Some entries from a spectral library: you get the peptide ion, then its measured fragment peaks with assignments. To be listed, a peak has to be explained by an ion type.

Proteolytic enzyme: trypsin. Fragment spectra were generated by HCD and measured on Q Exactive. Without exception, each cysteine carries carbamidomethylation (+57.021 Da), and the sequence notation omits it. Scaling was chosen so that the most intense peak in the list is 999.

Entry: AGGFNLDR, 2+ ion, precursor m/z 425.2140
86.097,566 = immonium L/I
87.056,81 = immonium N
88.040,33 = immonium D
101.071,343 = a2
112.087,30 = immonium R-NH3
115.050,31 = int. GG
120.081,999 = immonium F
129.066,555 = b2
158.093,34 = a3
175.119,567 = y1
177.102,586 = int. GF-CO
186.087,215 = b3
205.098,134 = int. GF
234.124,31 = int. FN-CO
262.118,82 = int. FN
273.119,27 = y2-NH3
290.146,217 = y2
319.138,29 = int. GFN
324.162,76 = y5-NH3^2+
332.674,129 = y5^2+
380.690,26 = y7-H2O^2+
403.230,283 = y3
430.173,32 = b5-NH3
500.246,144 = y4-NH3
517.273,959 = y4
664.340,158 = y5
721.362,315 = y6
778.384,332 = y7
Conf.: confident, 99%